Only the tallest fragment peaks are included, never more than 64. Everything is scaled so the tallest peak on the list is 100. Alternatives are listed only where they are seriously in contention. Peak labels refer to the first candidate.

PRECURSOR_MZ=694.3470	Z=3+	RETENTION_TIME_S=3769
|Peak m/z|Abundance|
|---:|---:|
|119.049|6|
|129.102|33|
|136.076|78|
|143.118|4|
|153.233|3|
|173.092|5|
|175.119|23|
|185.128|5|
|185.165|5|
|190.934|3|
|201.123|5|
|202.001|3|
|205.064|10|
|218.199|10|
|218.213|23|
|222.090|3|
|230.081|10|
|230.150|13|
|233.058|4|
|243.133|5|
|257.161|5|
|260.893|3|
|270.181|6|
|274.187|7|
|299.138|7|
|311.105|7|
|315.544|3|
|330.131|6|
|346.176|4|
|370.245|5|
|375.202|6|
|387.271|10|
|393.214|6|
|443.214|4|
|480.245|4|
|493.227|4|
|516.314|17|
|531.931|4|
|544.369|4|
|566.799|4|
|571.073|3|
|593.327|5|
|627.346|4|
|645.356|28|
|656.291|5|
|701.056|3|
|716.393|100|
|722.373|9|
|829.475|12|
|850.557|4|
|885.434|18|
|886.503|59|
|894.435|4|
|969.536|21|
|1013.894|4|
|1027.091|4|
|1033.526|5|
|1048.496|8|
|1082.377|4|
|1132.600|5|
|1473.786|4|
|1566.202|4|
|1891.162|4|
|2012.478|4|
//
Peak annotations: 175.119 y1 | 274.187 y2 | 387.271 y3 | 516.314 y4 | 645.356 y5 | 716.393 y6 | 829.475 y7 | 886.503 y8 | 1033.526 y9 | 230.150 b2 | 393.214 b3 | 480.245 b4 | 593.327 b5 | 722.373 b6 | 885.434 b7 | 1048.496 b8 | 257.161 y2-17 | 370.245 y3-17 | 627.346 y5-18 | 969.536 y9-64 | 1132.600 y10-64 | 375.202 b3-18 | 185.128 LA internal | 201.123 SL internal | 205.064 M(ox)G internal | 243.133 LE internal | 311.105 YM(ox) internal | 330.131 AEE internal | 443.214 LAEE internal | 493.227 YSLE internal | 136.076 Imm-Y
Top candidate: TKYSLEYYM(ox)GLAEELVR
Estimated confidence: very high, 99%
Close rivals: none found
Calculated monoisotopic mass: 2080.0187 Da; Explained intensity: 72%; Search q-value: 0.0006; Precursor neutral mass: 2080.019 Da; Order not shown by the fragments: T1-K2

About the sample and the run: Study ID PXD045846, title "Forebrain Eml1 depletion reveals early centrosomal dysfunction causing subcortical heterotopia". The biological source of the sample is Mus musculus. Recorded for this sample: strain: Neuro2A; material: cells; genotype: BioID-EML1 wild type; treatment: biotin; dose: 0.05 mM; extract: streptavidin pull-down of biotinylated proteins. The sample was digested using trypsin. MS/MS on Q Exactive, fragmentation by HCD.